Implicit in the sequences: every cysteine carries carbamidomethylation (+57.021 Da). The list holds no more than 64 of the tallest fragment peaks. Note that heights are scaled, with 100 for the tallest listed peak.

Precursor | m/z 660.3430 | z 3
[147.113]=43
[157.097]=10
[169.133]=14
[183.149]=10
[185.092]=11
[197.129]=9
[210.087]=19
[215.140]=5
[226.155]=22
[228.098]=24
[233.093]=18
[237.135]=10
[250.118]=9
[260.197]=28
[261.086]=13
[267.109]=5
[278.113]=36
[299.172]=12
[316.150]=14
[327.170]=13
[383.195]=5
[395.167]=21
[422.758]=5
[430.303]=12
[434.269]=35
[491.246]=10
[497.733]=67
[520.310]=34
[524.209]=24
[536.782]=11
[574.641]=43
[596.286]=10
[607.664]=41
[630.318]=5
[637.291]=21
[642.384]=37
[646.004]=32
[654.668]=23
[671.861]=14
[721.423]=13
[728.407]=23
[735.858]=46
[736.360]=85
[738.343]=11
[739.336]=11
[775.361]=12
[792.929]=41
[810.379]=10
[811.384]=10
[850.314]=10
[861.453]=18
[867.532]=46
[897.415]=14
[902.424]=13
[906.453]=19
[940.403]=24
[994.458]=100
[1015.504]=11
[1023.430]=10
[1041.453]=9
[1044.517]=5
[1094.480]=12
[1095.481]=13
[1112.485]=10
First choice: [Carbamyl]-DVHEITSDTAPKPDAVLK
P(correct): 0.99
Modifications: carbamylation on the N-terminus
Formula: C85H139N23O31
Theoretical neutral mass: 1978.0007 Da
Error: +3.2 ppm
Share of listed intensity explained: 45%
Backbone bonds with an ion: 13 of 17
From protein: AT-rich interactive domain-containing protein 4B (ARID4B, Q4LE39)
Precursor neutral mass: 1978.007 Da
Peak labels:
147.113  y1
260.197  y2
383.195  int. PDAV
395.167  b3
430.303  y4
434.269  y8(2+)
520.310  y10(2+)
524.209  b4
574.641  y16(3+)
607.664  y17(3+)
637.291  b5
642.384  y6
654.668  p-NH3(3+)
671.861  y13(2+)
728.407  y14(2+)
738.343  b6
775.361  b14(2+)
792.929  y15(2+)
861.453  y16(2+)
867.532  y8
940.403  b8
1023.430  b9-H2O
1041.453  b9
1094.480  b10-H2O
1095.481  b10-H2O M+1
1112.485  b10

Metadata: Sample species: Homo sapiens. Recorded for this sample: strain: U2OS; treatment: hydroxyurea; time: 24 h; extract: His10-SUMO-2 conjugate purification (denaturing). Enzymatic digestion was performed using trypsin. Fragmentation was done with HCD.